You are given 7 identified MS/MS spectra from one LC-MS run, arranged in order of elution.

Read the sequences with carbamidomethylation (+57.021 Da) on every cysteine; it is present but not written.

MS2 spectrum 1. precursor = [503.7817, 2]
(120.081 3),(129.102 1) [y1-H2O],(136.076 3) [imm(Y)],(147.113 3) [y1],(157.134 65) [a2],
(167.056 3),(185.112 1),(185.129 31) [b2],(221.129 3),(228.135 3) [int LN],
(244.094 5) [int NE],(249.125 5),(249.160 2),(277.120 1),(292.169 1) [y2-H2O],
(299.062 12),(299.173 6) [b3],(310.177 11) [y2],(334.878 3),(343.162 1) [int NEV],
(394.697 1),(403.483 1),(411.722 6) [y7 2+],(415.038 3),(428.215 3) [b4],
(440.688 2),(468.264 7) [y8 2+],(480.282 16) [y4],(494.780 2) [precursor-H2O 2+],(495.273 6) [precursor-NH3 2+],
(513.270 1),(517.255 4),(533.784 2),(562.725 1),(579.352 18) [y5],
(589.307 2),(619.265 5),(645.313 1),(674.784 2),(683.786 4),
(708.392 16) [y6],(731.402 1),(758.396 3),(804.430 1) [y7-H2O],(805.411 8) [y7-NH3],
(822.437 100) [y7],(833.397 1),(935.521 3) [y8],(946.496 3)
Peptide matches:
  ALNEVGIYK	0.99
Modified residues: none
Cleavages seen: 7 of 8
From protein: RAD50-interacting protein 1 (RINT1, Q6NUQ1)
Residues: 763-771
Taxon: Homo sapiens

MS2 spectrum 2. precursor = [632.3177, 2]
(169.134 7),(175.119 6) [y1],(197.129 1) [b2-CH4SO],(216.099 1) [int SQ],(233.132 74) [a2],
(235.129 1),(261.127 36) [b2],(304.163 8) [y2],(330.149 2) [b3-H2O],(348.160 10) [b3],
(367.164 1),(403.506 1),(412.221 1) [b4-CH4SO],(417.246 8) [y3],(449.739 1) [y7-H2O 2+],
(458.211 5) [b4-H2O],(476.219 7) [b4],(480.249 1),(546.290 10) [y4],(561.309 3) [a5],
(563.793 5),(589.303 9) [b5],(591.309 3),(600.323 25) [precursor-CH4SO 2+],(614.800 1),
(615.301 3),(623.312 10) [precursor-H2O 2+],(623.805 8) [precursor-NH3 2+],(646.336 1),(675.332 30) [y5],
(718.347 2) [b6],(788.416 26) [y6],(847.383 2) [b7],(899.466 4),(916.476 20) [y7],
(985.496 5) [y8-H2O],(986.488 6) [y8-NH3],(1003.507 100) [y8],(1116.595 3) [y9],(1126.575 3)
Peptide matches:
  M(ox)ISQIEEIER	0.99
Modified residues: oxidation on M1
Cleavages seen: 9 of 9
From protein: RAD50-interacting protein 1 (RINT1, Q6NUQ1)
Residues: 148-157
Taxon: Homo sapiens

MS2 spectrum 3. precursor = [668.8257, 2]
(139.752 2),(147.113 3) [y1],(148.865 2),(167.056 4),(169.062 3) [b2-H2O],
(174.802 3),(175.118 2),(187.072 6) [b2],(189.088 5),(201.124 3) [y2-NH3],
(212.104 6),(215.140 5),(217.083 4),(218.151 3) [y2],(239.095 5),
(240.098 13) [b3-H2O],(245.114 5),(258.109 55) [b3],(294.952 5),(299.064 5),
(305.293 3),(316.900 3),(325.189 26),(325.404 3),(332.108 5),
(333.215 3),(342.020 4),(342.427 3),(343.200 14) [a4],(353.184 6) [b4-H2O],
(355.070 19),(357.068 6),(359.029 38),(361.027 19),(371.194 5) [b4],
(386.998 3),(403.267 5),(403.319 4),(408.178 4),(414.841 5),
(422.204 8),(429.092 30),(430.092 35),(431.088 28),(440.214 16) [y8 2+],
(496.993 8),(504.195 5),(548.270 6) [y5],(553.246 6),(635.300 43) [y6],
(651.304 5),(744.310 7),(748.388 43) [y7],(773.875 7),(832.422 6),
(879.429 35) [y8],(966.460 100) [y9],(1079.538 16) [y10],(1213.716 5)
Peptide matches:
  EGAISMLSDNTAK	0.99
Modified residues: none
Cleavages seen: 9 of 12
From protein: Sec1 family domain-containing protein 1 (SCFD1, Q8WVM8)
Residues: 369-381
Taxon: Homo sapiens

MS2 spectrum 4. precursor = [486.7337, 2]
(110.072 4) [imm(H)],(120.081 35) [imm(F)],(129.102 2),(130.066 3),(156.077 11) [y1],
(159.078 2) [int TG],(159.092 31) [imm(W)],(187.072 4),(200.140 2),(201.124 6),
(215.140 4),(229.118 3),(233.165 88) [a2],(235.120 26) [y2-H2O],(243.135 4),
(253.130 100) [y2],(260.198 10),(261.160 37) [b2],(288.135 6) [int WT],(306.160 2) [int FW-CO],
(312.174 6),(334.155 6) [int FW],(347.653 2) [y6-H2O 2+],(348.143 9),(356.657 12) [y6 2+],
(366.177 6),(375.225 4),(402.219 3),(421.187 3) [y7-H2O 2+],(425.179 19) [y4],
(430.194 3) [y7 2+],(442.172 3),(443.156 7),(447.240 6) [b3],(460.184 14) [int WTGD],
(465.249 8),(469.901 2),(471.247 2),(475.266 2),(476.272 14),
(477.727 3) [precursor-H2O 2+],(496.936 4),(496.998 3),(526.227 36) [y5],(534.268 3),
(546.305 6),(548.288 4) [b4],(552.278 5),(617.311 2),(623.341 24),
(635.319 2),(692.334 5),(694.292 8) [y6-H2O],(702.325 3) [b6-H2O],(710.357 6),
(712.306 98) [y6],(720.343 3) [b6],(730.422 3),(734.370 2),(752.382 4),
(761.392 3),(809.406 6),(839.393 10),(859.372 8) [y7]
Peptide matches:
  LFWTGDPH	0.99
Modified residues: none
Cleavages seen: 6 of 7
From protein: NBAS subunit of NRZ tethering complex (NBAS, A2RRP1)
Residues: 1854-1861
Taxon: Homo sapiens

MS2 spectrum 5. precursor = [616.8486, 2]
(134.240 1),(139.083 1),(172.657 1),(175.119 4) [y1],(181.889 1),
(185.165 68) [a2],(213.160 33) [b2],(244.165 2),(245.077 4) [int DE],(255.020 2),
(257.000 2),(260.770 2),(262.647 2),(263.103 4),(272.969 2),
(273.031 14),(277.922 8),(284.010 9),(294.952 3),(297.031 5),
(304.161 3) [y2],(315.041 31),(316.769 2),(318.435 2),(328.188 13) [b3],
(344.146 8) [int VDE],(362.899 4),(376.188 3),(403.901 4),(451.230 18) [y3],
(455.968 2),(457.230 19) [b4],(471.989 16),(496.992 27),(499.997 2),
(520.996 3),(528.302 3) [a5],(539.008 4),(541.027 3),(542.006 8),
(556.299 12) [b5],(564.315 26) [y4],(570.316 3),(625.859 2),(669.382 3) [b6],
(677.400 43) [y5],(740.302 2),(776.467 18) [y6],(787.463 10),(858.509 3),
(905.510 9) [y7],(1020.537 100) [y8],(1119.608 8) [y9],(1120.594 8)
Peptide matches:
  LVDEVLLFER	0.99
Modified residues: none
Cleavages seen: 9 of 9
From protein: RAD50-interacting protein 1 (RINT1, Q6NUQ1)
Residues: 401-410
Taxon: Homo sapiens

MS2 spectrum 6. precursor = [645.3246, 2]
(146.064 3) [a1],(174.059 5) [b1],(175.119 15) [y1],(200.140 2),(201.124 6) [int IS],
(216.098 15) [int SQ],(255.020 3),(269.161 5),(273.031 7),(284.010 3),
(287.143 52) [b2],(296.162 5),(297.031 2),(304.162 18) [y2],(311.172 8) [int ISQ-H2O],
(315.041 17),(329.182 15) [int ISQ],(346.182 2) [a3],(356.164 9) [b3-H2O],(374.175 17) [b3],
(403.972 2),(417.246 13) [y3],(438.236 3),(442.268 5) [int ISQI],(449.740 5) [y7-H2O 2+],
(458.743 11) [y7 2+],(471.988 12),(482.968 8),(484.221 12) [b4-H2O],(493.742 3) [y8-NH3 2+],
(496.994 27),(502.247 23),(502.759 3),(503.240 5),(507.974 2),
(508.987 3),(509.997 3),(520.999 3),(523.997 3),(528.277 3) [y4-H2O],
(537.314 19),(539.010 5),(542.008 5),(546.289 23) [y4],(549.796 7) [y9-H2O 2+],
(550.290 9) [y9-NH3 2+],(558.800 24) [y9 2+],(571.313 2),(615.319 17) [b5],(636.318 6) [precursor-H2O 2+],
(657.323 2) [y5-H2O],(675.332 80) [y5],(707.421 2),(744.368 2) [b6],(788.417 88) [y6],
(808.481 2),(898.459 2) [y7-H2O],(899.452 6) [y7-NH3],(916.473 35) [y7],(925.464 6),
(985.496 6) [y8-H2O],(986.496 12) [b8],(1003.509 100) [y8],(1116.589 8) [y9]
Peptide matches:
  (ac)-MISQIEEIER	0.99
Modified residues: acetylation on the N-terminus
Cleavages seen: 9 of 9
From protein: RAD50-interacting protein 1 (RINT1, Q6NUQ1)
Residues: 148-157
Taxon: Homo sapiens

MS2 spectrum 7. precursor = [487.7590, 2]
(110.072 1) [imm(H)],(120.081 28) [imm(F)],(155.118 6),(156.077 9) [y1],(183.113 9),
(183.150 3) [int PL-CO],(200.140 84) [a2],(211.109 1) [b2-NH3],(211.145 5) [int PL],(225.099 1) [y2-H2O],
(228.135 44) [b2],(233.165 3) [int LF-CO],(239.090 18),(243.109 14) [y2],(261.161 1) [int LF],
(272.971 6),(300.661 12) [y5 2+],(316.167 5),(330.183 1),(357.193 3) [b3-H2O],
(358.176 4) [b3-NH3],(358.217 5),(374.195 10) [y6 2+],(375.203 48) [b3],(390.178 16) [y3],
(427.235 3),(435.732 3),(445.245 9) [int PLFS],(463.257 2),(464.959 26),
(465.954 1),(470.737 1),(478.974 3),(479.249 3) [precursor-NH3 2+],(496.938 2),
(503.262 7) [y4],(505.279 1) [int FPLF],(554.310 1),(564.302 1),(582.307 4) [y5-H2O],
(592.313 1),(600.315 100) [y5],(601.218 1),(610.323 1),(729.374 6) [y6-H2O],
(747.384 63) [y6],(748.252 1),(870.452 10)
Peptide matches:
  NLFPLFSH	0.99
Modified residues: none
Cleavages seen: 6 of 7
From protein: RAD50-interacting protein 1 (RINT1, Q6NUQ1)
Residues: 711-718
Taxon: Homo sapiens

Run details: The sample derives from Homo sapiens. Spectra were acquired by HCD fragmentation.